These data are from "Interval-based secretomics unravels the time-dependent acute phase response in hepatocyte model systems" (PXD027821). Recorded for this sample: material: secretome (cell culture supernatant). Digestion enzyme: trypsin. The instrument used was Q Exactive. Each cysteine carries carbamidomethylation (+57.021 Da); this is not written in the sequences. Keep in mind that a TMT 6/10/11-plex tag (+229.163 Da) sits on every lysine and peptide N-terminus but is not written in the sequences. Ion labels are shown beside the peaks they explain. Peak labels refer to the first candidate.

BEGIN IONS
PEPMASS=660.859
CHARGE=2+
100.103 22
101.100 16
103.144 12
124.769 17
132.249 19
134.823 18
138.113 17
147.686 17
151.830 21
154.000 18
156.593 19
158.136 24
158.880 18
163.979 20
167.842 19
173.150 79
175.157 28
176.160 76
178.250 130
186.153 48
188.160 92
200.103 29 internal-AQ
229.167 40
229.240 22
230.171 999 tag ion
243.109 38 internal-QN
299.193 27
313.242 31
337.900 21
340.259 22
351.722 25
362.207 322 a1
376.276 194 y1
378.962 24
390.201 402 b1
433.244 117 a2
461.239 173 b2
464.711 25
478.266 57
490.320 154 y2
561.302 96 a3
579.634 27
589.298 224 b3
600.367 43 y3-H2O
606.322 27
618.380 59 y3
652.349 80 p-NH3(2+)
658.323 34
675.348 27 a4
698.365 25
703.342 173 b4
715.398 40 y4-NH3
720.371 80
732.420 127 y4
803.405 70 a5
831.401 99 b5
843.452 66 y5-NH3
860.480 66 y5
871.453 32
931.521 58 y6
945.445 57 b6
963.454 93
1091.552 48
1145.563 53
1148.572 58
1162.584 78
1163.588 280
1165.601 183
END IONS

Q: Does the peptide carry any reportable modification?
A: None to report.

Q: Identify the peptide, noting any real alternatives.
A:
#1 CAQNQNK: 99%

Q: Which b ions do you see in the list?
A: b1, b2, b3, b4, b5 and b6.

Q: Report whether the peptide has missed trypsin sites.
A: No.

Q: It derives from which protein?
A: ATP synthase mitochondrial F1 complex assembly factor 1 (ATPAF1, Q5TC12), residues 321 to 327.